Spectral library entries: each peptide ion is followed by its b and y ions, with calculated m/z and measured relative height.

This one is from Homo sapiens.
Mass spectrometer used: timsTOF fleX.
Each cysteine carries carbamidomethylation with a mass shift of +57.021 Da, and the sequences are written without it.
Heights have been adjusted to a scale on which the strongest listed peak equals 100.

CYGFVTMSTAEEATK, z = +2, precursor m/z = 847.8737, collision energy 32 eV
324.101 (46) (b2)
381.123 (63) (b3)
448.240 (33) (y4)
528.191 (44) (b4)
577.283 (61) (y5)
627.260 (66) (b5)
648.320 (100) (y6)
728.307 (29) (b6)
749.368 (48) (y7)
836.400 (29) (y8)
859.348 (49) (b7)
967.440 (82) (y9)
1068.488 (32) (y10)
1167.556 (20) (y11)
1247.507 (62) (b11)
1371.646 (41) (y13)

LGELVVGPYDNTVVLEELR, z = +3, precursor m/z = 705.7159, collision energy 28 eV
413.239 (41) (b4)
417.246 (24) (y3)
512.308 (35) (b5)
546.288 (40) (y4)
611.376 (14) (b6)
659.372 (31) (y5)
668.398 (36) (b7)
758.441 (62) (y6)
857.509 (27) (y7)
928.514 (100) (b9)
1043.541 (49) (b10)
1072.600 (27) (y9)
1157.584 (5) (b11)
1258.631 (16) (b12)

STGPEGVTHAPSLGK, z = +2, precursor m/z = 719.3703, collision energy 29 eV
501.303 (32) (y5)
529.225 (11) (b6)
628.294 (100) (b7)
709.399 (37) (y7)
810.447 (58) (y8)
1249.654 (11) (y13)

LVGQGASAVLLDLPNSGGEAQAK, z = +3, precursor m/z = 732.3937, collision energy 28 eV
479.733 (100) (y10 2+)
526.298 (30) (b6)
536.275 (56) (y11 2+)
593.789 (59) (y12 2+)
603.310 (24) (y6)
613.330 (15) (b7)
650.331 (49) (y13 2+)
660.331 (33) (y7)
684.367 (56) (b8)
706.873 (54) (y14 2+)
747.363 (53) (y8)
756.407 (22) (y15 2+)
783.436 (63) (b9)
861.406 (47) (y9)
896.520 (71) (b10)
958.459 (78) (y10)
992.011 (13) (y21 2+)
1009.604 (10) (b11)
1071.543 (34) (y11)
1124.631 (75) (b12)
1186.570 (16) (y12)
1237.715 (25) (b13)
1299.654 (32) (y13)

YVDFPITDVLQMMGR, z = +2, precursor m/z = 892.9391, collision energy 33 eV
378.166 (57) (b3)
494.221 (80) (y4)
525.234 (90) (b4)
622.280 (61) (y5)
622.287 (55) (b5)
735.364 (26) (y6)
735.371 (13) (b6)
836.419 (59) (b7)
949.459 (80) (y8)
951.446 (49) (b8)
1050.507 (100) (y9)
1050.514 (91) (b9)
1163.591 (29) (y10)
1260.644 (91) (y11)

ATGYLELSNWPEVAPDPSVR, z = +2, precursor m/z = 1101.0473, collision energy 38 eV
458.272 (99) (y4)
506.261 (72) (b5)
670.352 (100) (y6)
741.389 (42) (y7)
748.388 (67) (b7)
949.463 (63) (b9)
969.500 (39) (y9)
1066.553 (41) (y10)
1135.542 (33) (b10)
1252.632 (20) (y11)
1460.706 (21) (b13)

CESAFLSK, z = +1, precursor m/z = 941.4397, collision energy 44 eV
347.229 (100) (y3)
377.113 (60) (b3)
448.150 (62) (b4)
494.297 (36) (y4)
565.334 (39) (y5)
595.218 (79) (b5)
652.366 (68) (y6)
708.302 (56) (b6)